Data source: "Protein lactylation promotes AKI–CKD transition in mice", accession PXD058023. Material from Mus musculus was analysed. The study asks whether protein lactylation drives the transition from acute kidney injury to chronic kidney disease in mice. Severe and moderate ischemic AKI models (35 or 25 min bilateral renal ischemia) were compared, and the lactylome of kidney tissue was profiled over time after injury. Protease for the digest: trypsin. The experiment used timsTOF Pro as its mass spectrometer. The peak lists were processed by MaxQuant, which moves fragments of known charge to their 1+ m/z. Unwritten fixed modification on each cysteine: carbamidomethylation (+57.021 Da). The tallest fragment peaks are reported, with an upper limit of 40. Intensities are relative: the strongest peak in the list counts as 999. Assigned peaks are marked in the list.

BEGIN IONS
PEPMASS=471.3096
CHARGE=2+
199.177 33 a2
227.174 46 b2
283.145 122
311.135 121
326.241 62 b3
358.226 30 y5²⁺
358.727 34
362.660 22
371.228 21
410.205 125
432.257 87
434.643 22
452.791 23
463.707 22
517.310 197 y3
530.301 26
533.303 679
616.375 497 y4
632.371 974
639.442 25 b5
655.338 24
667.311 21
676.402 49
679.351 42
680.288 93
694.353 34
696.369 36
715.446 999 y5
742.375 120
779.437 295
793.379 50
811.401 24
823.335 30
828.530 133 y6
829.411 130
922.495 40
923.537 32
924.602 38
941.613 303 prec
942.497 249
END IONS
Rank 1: LIVVK(hib)QR [0.90]
Modified residues: hydroxyisobutyrylation on K5
Elemental formula: C43H80N12O11
Calculated mass: 940.6070 Da
Intensity explained: 39%
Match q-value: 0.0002
Protein match: SEC24 homolog D, COPII coat complex component (Sec24d, Q6NXL1)
Position in protein: 987-993
Precursor neutral mass: 940.605 Da